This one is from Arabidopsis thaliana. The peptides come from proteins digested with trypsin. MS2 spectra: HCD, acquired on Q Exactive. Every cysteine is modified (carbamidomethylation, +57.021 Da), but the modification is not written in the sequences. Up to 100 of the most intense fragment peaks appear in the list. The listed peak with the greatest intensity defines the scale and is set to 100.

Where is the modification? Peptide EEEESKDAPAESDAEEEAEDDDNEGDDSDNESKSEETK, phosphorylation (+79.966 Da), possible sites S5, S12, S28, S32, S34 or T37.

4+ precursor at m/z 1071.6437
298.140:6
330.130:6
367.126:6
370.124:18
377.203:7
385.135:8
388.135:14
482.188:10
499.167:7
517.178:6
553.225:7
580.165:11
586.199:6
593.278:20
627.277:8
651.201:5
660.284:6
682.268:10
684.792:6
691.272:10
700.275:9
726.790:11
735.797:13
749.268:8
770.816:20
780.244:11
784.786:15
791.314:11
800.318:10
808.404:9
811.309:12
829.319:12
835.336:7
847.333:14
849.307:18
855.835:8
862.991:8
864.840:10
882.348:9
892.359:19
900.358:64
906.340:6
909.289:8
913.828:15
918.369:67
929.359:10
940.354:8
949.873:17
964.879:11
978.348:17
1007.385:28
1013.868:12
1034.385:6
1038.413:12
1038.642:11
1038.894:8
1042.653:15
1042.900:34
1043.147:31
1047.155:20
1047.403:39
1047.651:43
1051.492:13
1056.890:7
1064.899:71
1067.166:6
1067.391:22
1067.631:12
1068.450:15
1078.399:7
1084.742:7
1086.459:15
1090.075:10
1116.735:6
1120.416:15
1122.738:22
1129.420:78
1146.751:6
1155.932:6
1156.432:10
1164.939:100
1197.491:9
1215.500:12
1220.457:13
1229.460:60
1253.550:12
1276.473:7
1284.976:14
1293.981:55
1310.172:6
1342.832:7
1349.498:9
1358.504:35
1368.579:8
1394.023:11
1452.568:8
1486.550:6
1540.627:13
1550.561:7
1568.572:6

S12 is the site: EEEESKDAPAES(+79.97)DAEEEAEDDDNEGDDSDNESKSEETK. With the modification on S12 there is a fit to b8 at 918.369, b10 at 1086.459 and y30+++ at 1122.738; with it on S5 there is not. S12 fits y19++ at 1064.899, y20++ at 1129.420 and y21++ at 1164.939; the alternative, S28, fails to. The ions y19++ at 1064.899, y20++ at 1129.420 and y21++ at 1164.939 fit S12 and not S32.

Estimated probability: 0.99
Annotation: 377.203: y3 | 593.278: y5 | 808.404: y7 | 1051.492: y9 | 1253.550: y11 | 627.277: y11++ | 1368.579: y12 | 684.792: y12++ | 1540.627: y14 | 770.816: y14++ | 835.336: y15++ | 892.359: y16++ | 949.873: y17++ | 1007.385: y18++ | 1064.899: y19++ | 1129.420: y20++ | 1164.939: y21++ | 1229.460: y22++ | 1293.981: y23++ | 862.991: y23+++ | 1358.504: y24++ | 1394.023: y25++ | 1122.738: y30+++ | 388.135: b3 | 517.178: b4 | 847.333: b7 | 918.369: b8 | 1086.459: b10 | 1215.500: b11 | 749.268: b13++ | 1568.572: b14 | 784.786: b14++ | 849.307: b15++ | 913.828: b16++ | 978.348: b17++ | 1013.868: b18++ | 1078.399: b19++ | 1120.416: y20-H2O++ | 1155.932: y21-H2O++ | 1156.432: y21-NH3++ | 1220.457: y22-H2O++ | 1284.976: y23-H2O++ | 1349.498: y24-H2O++ | 370.124: b3-H2O | 499.167: b4-H2O | 586.199: b5-H2O | 829.319: b7-H2O | 900.358: b8-H2O | 1068.450: b10-H2O | 1197.491: b11-H2O | 700.275: b13-H3PO4++ | 1550.561: b14-H2O | 735.797: b14-H3PO4++ | 800.318: b15-H3PO4++ | 864.840: b16-H3PO4++ | 929.359: b17-H3PO4++ | 964.879: b18-H3PO4++ | 1047.155: parent-H3PO4++++ | 1067.391: parent-NH3++++ | 298.140: internal-PAE | 330.130: internal-AEE | 580.165: internal-PAES(+79.97)D | 651.201: internal-PAES(+79.97)DA | 1047.403: parent-H3PO4++++ M+1 | 1047.651: parent-H3PO4++++ M+2